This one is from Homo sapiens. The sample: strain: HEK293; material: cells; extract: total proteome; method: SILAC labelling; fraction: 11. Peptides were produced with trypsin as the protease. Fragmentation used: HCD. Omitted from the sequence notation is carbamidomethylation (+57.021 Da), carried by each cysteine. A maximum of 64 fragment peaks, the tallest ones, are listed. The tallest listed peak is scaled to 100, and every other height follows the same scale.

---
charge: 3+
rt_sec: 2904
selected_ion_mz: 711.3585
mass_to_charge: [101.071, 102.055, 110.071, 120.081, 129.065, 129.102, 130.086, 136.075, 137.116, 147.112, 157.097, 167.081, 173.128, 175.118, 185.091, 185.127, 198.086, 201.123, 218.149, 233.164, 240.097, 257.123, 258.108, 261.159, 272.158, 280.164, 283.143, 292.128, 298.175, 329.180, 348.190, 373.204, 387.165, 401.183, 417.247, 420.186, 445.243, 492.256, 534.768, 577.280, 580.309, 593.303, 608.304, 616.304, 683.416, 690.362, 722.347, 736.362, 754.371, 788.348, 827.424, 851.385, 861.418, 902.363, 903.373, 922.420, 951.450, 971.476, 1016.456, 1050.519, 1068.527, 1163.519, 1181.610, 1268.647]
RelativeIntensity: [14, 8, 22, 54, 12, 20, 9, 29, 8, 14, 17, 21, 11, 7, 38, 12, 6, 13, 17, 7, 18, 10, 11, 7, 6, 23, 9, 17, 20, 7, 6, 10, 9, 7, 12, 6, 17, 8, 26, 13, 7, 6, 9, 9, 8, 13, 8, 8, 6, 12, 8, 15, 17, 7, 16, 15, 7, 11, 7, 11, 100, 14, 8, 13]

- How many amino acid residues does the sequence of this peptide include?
  It contains 19 residues.

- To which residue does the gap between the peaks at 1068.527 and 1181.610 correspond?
  The distance between the peaks is 113.083, which fits the residue mass of leucine or isoleucine (L/I), 113.084.

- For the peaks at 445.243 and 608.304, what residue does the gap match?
  The gap amounts to 163.061; the matching residue is tyrosine (Y) at residue mass 163.063.

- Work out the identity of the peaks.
  101.071 Q immonium; 102.055 E immonium; 110.071 H immonium; 120.081 F immonium; 129.102 y1-H2O; 130.086 y1-NH3; 136.075 Y immonium; 147.112 y1; 157.097 a2; 167.081 b2-H2O; 185.091 b2; 201.123 y2-NH3; 218.149 y2; 233.164 int IF-CO; 257.123 int QQ; 261.159 int IF; 280.164 b3-H2O; 292.128 int YQ; 298.175 b3; 329.180 y3-H2O; 348.190 int SIF; 417.247 a4; 420.186 int YQQ; 445.243 b4; 492.256 int PGSHL; 534.768 y10²⁺; 577.280 y5; 580.309 a5; 593.303 int PGSHLT; 608.304 b5; 690.362 y6; 736.362 b6; 754.371 y14-NH3²⁺; 827.424 y7; 951.450 b8; 971.476 y9; 1050.519 y10-H2O; 1068.527 y10; 1181.610 y11; 1268.647 y12

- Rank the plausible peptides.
  PSIFYQQSLPGSHLTEEAK - very high, 99%

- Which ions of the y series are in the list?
  y1, y2, y5, y6, y7, y9, y10, y11 and y12.

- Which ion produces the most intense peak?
  You are looking at y10 at m/z 1068.527, which corresponds to the last 10 residues (PGSHLTEEAK), charge 1+.

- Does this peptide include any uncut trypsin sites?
  Zero.

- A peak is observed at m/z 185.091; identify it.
  m/z 185.091 is due to b2, that is, the first 2 residues (PS), charge 1+.